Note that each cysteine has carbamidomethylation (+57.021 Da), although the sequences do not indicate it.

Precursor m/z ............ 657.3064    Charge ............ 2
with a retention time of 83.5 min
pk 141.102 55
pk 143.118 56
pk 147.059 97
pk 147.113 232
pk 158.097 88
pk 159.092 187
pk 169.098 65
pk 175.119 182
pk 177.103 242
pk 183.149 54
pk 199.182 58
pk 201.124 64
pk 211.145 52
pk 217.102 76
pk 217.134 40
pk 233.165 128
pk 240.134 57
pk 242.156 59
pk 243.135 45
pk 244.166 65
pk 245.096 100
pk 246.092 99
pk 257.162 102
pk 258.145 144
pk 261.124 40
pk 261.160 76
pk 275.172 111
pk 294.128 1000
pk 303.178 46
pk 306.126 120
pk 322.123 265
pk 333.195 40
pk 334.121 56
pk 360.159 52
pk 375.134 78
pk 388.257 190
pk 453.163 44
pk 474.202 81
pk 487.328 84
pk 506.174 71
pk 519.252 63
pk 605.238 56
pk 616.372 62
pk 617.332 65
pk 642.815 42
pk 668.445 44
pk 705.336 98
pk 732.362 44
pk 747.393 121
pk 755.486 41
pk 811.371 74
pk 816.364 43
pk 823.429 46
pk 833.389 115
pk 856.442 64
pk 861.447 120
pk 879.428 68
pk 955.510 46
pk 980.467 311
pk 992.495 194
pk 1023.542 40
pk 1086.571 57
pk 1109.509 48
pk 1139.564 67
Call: [Carbamyl]-MFMNMEVLQK
Estimated confidence: 0.85
Other possibilities: none found
Molecular formula: C56H92N14O16S3
Theoretical neutral mass: 1312.5978 Da
Precursor mass error: +0.4 ppm
Explained intensity: 47%
Bond coverage: 8 of 9
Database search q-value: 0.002
Neutral mass: 1312.598 Da
Annotated peaks:
a2 294.128
b2 322.123
y1 147.113
y8 992.495
y3 388.257
y2-17 258.145
y7 861.447
y2 275.172
y2-18 257.162
internal-MN 246.092
a1 147.059
y4 487.328
internal-NMEV 474.202
internal-NME 375.134
internal-MNME 506.174
y9 1139.564
y5 616.372
internal-MEV 360.159
b3 453.163

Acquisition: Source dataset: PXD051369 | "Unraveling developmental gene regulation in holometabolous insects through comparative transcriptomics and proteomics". Biological source: Bombyx mori. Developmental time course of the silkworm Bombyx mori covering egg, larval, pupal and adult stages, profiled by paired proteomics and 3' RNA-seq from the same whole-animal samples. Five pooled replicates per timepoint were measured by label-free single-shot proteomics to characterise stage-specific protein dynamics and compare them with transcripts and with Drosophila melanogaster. Recorded for this sample: material: whole animal; time: pupa, day 3 post-pupation; stage: pupa. The peptides result from digestion with trypsin. The instrument was Orbitrap Exploris 480, and the fragmentation method was HCD.